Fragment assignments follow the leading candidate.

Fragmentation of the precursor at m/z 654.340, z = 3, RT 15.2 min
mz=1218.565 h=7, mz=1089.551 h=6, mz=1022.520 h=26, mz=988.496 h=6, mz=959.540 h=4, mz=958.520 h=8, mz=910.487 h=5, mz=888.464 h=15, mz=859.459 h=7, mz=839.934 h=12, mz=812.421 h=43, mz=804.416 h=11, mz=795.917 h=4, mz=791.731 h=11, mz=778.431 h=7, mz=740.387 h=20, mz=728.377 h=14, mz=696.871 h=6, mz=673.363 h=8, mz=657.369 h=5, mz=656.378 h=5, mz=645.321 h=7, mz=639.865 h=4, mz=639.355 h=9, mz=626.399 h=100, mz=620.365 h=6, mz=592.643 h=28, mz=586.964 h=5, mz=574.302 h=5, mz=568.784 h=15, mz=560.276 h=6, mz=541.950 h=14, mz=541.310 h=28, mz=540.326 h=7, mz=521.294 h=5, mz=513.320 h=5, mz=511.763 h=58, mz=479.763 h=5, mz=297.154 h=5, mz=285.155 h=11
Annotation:
  639.355 y12++
  696.871 y13++ +D
  740.387 y14++ +S
  804.416 y15++ +Q
  839.934 y16++ +A
  888.464 y17++ +P
  592.643 y17+++
Ranked matches: {"NAPAQSDAAVPALTHADRR": 0.90}
PTMs: none
Molecular formula: C81H133N29O28
Calculated mass: 1959.9875 Da
Explained intensity: 18%
Organism: Myxococcus xanthus
Measured neutral mass: 1959.998 Da
Probable co-eluting peptide: VANPM[Oxidation]SAVTSSVK (2+, m/z 653.84): b3 285.155, y5 521.294, y6 620.365, y8 778.431, y10 1022.520

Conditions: The biological material was derived from Myxococcus xanthus DK 1622. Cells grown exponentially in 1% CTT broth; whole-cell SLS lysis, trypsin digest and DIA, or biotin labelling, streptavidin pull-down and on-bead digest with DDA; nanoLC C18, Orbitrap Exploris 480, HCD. Recorded for this sample: strain: DK1622 background; material: cells. Enzyme used for proteolysis: trypsin. Fragment spectra were generated by HCD and measured on Orbitrap Exploris 480.